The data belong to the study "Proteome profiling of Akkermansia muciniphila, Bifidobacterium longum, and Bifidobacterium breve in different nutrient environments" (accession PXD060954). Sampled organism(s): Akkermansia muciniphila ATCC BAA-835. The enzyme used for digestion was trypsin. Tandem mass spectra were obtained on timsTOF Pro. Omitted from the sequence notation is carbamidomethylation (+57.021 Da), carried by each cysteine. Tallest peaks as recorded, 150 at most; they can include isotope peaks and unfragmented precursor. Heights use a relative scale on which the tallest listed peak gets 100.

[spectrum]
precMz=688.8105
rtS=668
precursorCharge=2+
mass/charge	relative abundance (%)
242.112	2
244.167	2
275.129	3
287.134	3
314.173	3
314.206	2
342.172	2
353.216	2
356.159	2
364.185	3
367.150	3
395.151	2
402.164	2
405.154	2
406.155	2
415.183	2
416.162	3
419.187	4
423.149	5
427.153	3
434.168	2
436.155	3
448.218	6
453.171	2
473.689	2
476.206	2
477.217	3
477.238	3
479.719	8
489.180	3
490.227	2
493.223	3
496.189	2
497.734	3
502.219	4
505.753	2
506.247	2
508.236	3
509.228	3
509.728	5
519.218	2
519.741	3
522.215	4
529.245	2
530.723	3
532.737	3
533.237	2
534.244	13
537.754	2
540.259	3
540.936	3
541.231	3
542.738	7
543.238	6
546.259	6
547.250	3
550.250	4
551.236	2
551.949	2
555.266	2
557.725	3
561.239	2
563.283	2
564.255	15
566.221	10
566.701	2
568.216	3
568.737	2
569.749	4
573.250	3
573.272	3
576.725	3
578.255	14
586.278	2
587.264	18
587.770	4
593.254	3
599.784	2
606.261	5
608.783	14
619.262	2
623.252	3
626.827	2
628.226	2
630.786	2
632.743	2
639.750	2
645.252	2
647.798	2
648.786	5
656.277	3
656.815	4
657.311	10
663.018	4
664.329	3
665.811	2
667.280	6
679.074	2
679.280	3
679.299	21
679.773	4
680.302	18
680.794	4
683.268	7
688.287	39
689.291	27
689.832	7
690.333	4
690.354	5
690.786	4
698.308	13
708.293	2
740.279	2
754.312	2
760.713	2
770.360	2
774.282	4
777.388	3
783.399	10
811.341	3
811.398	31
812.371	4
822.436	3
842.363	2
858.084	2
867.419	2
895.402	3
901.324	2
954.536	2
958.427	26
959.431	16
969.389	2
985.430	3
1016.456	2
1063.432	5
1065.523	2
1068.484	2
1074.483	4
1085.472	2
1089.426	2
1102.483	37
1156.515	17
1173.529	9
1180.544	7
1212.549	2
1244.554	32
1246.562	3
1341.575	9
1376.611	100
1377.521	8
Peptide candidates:
1) FKGDSYIM(ox)GSAAN	firm
Modifications: oxidation on M8
Chemical formula: C59H89N15O21S
Mass error: -1.0 ppm
Backbone bonds with an ion: 9 of 12
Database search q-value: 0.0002
Taxon: Akkermansia muciniphila
Specificity: one end was not made by the enzyme
Labelled peaks: [(275.129, "y3"), (419.187, "y5"), (566.221, "y6"), (679.299, "y7"), (842.363, "y8"), (448.218, "b4"), (698.308, "b6"), (811.398, "b7"), (958.427, "b8"), (479.719, "b8^2"), (508.236, "b9^2"), (1102.483, "b10"), (1173.529, "b11"), (587.264, "b11^2"), (1244.554, "b12"), (402.164, "y5-NH3"), (606.261, "y12-H2O^2"), (1085.472, "b10-NH3"), (542.738, "b10-H2O^2"), (578.255, "b11-H2O^2"), (783.399, "a7"), (1074.483, "a10"), (1376.611, "p"), (287.134, "internal GSAA"), (364.185, "internal SYI"), (423.149, "internal GDSY"), (543.238, "b10-H2O^2 isotope"), (587.770, "b11^2 isotope"), (680.302, "y7 isotope"), (959.431, "b8 isotope")]